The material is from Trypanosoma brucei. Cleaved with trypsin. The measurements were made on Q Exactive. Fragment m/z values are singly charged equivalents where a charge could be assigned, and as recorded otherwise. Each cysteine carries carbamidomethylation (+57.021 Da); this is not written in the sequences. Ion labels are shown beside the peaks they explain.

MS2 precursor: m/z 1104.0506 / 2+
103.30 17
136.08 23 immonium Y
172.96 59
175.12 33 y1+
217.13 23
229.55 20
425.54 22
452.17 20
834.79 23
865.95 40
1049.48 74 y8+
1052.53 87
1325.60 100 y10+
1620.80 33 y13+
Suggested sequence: GGDLPFPVVYLGTWEQSWR
Certainty: low
Neutral mass: 2206.087 Da